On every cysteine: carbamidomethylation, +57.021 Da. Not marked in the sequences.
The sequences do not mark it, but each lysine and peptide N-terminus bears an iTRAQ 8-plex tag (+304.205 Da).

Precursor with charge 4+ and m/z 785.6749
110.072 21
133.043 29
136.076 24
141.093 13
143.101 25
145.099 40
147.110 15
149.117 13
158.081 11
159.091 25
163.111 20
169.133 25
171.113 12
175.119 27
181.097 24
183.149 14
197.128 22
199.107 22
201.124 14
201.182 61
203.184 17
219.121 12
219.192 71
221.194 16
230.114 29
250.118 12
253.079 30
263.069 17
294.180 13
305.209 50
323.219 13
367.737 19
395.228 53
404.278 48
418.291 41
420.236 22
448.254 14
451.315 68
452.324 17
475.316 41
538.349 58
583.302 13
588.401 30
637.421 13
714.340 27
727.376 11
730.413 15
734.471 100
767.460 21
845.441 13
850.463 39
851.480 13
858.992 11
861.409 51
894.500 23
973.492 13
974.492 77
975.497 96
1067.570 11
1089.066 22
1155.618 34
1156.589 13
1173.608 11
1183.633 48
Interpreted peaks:
  175.12 y1 +R
  730.41 y6
  845.44 y7 +D
  973.49 y8 +Q
  1183.63 y10 +PI
  858.99 y12++ +TK
  1089.07 y16++
  404.28 b1 +V
  475.32 b2 +A
  588.40 b3 +L
  850.46 b5 +M(ox)D
Candidate peptides:
- VALM(ox)DISEEDTKPIQDELEAIR, 99%
Formula: C121[13C]14H227N33[15N]2O47S
Calculated monoisotopic mass: 3138.6580 Da
Cleavages seen: 11 of 21
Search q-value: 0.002
Protein's organism: Penaeus vannamei
Precursor neutral mass: 3138.670 Da

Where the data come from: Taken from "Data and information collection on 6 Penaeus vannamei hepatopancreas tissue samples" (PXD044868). In terms of species, the sample is from Penaeus vannamei. Sample details: material: hepatopancreas; treatment: white spot syndrome virus infection; time: 12 h post infection. Digestion enzyme: trypsin. Instrument = Q Exactive HF.